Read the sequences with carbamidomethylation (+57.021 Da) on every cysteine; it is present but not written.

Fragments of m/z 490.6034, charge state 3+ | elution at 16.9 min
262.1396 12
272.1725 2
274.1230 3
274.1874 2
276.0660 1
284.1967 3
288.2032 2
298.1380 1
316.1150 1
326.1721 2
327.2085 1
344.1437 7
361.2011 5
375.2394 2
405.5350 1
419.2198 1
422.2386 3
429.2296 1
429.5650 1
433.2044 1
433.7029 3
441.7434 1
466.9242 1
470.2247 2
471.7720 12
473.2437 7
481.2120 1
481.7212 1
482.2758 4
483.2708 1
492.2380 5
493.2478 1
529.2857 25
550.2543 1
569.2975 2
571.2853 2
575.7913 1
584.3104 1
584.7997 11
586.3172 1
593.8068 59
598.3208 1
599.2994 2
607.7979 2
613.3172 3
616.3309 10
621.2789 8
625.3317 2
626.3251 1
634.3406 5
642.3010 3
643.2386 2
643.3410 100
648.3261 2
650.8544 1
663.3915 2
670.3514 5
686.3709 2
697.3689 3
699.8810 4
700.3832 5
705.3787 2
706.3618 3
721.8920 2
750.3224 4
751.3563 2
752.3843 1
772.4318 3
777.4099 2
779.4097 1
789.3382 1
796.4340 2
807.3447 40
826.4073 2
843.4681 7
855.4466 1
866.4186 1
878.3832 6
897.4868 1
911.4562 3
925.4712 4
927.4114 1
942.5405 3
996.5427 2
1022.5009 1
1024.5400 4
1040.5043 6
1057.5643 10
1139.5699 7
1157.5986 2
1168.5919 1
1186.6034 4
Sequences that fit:
* ALVEDVARPGTVDK (confidence 99%)
Modifications: none
Explained intensity: 60%
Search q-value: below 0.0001
From protein: Inner membrane protein YqiK (MXAN_3571, Q1D6G2)
Protein positions: 707-720
Species: Myxococcus xanthus
Observed mass: 1468.788 Da
Residues whose order the peaks leave open: P9-V12, D13-K14
Fragment matches: 262.1396 y2 | 616.3309 y6 | 772.4318 y7 | 843.4681 y8 | 422.2386 y8^2+ | 942.5405 y9 | 471.7720 y9^2+ | 1057.5643 y10 | 529.2857 y10^2+ | 1186.6034 y11 | 593.8068 y11^2+ | 643.3410 y12^2+ | 429.2296 y12^3+ | 699.8810 y13^2+ | 466.9242 y13^3+ | 284.1967 b3 | 598.3208 y6-18 | 599.2994 y6-17 | 1168.5919 y11-18 | 584.7997 y11-18^2+ | 634.3406 y12-18^2+ | 344.1437 internal-VED | 470.2247 internal-PGTVD | 429.5650 y12^3+ 13C | 700.3832 y13^2+ 13C
Probable second peptide in the scan: TAGEEMWR (2+, m/z 490.22): 361.2011 y2 | 492.2380 y3 | 621.2789 y4 | 750.3224 y5 | 807.3447 y6 | 878.3832 y7

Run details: The sample comes from Myxococcus xanthus DK 1622. Sample details: strain: DK1622 background; material: cells. The enzyme used for digestion was trypsin. Fragmentation: HCD; instrument: Orbitrap Exploris 480.